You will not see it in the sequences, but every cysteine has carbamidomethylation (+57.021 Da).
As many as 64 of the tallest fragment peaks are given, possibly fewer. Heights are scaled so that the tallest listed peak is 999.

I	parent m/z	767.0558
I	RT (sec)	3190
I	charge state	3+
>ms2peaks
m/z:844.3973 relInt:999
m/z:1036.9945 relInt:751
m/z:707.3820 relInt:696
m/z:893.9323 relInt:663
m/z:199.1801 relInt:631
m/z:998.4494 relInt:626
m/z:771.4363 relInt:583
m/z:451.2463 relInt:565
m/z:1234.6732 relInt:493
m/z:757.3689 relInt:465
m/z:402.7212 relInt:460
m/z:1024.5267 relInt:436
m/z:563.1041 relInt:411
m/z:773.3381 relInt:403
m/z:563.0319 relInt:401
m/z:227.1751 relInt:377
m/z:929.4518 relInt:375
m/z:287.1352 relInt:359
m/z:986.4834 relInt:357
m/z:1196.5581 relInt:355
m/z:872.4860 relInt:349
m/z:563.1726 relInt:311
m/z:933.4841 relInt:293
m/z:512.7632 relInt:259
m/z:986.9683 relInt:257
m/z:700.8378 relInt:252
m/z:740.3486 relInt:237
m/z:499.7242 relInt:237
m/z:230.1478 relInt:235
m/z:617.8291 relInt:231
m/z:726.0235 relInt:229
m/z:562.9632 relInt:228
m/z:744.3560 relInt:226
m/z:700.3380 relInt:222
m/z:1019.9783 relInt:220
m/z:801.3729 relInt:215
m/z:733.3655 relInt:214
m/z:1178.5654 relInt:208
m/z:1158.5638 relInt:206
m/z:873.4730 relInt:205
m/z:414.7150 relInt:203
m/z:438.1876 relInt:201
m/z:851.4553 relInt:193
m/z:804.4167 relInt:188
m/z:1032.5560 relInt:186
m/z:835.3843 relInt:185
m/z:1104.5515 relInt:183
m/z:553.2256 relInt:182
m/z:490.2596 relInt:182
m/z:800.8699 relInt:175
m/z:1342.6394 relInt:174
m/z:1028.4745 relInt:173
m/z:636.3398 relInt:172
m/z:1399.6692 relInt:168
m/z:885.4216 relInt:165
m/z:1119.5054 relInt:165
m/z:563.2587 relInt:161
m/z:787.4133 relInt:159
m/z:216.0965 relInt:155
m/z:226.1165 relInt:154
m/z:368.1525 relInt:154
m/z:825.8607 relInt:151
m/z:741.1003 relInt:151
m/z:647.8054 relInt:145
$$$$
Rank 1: LLTNAVSSNGPSGNDTPEELRK (firm)
Mods: none; Elemental formula: C95H159N29O37; Share of listed intensity explained: 41%; Cleavages seen: 12 of 21; Protein match: Helicase-like transcription factor (HLTF, Q14527); Precursor neutral mass: 2298.146 Da; Order not fixed by the main ion series: P11-S12, G13-D15, P17-K22
Fragment ions: 199.18 (a2), 227.18 (b2), 287.14 (internal TNA), 700.34 (y13²⁺), 700.84 (y13²⁺ 13C), 757.37 (y14²⁺), 771.44 (y6), 800.87 (y15²⁺), 801.37 (y15²⁺ 13C), 835.38 (y16-H2O²⁺), 844.40 (y16²⁺), 872.49 (y7), 885.42 (y17-NH3²⁺), 893.93 (y17²⁺), 929.45 (y18²⁺), 986.48 (y19²⁺), 1028.47 (y20-NH3²⁺), 1036.99 (y20²⁺), 1158.56 (y10), 1342.64 (y12), 1399.67 (y13)

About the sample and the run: Taxon: Homo sapiens. The study asks how much of the proteome change seen in cell-cycle-arrested human NB4 myeloid leukemia cells reflects arrest-specific stress rather than normal cell cycle regulation. Cells were arrested in G0/G1 by serum starvation, in S phase by hydroxyurea or in G2 by the CDK1 inhibitor RO-3306, in triplicate. Label-free proteomes were compared with each other and with an earlier elutriation dataset. Recorded for this sample: strain: NB4; material: cells; medium: RPMI-1640; method: label-free nanoLC-MS/MS, Q Exactive, Top10 HCD. Fragmentation technique: HCD.